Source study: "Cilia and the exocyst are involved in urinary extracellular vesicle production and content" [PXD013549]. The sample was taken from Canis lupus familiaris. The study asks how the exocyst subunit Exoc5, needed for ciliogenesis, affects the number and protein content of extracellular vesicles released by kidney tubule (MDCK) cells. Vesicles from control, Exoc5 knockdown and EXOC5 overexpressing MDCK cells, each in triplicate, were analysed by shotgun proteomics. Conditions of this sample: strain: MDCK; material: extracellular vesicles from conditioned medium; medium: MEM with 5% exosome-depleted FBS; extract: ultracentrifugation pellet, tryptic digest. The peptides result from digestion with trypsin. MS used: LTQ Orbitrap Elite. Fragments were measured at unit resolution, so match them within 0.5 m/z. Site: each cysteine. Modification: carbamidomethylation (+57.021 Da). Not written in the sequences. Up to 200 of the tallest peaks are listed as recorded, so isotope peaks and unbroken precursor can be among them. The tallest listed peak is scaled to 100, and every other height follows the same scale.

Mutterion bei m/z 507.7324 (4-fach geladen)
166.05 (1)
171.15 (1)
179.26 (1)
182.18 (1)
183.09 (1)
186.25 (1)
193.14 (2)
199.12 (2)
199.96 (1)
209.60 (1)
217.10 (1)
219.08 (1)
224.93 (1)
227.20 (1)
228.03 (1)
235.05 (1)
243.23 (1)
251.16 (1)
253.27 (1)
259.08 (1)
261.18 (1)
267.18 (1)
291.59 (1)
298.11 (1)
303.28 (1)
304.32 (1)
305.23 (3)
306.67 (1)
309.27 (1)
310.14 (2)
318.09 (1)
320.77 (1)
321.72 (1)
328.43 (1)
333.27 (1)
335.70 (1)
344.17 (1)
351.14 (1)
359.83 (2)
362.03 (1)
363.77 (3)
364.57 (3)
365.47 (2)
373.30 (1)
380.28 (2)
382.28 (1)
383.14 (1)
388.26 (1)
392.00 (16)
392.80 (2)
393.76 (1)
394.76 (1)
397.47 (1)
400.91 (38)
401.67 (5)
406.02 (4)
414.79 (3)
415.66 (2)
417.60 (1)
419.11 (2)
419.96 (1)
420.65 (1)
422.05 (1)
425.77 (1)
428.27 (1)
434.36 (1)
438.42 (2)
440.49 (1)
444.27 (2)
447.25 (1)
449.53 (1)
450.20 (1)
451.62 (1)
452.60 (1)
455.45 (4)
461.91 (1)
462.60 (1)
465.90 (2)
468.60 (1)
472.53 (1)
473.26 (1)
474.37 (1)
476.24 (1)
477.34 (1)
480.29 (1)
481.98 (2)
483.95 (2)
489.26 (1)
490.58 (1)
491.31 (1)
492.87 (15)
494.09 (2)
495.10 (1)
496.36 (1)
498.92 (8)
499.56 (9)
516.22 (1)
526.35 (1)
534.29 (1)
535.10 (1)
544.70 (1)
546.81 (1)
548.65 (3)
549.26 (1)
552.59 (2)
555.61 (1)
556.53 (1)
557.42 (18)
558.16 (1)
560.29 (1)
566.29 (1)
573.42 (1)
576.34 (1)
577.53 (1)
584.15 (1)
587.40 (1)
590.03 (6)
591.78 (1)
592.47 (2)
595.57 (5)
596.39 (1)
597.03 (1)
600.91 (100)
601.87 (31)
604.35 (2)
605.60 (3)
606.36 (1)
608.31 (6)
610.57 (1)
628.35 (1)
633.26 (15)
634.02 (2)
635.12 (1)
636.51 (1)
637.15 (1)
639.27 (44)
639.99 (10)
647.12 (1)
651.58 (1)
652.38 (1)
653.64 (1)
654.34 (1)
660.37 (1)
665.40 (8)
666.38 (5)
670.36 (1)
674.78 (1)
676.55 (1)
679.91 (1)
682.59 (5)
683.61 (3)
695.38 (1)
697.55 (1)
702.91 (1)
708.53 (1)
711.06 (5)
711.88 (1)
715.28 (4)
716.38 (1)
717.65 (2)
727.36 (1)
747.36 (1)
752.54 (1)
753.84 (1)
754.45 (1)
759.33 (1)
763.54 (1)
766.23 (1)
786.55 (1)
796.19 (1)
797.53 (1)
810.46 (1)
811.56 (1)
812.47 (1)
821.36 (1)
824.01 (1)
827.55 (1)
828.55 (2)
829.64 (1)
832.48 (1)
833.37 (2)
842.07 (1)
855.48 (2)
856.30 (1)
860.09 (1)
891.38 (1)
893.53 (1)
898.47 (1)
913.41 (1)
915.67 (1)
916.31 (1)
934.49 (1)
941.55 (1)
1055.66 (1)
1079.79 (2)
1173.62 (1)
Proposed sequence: IIHEDGYSEEECKQYK (firm)
Calculated monoisotopic mass: 2026.8942 Da; Error: +3.1 ppm; Matched intensity: 49%; Protein: G protein subunit alpha i3 (GNAI3, A0A8C0RJE5); Observed mass: 2026.900 Da; Stretches of unproven order: I2-D5, C12-Q14, Y15-K16
Marked peaks:
* 310.14 = y2
* 363.77 = y5++
* 492.87 = y7++
* 557.42 = y8++
* 600.91 = y9++
* 400.91 = y9+++
* 682.59 = y10++
* 455.45 = y10+++
* 711.06 = y11++
* 639.27 = y15+++
* 608.31 = b5
* 665.40 = b6
* 414.79 = b7++
* 199.12 = a2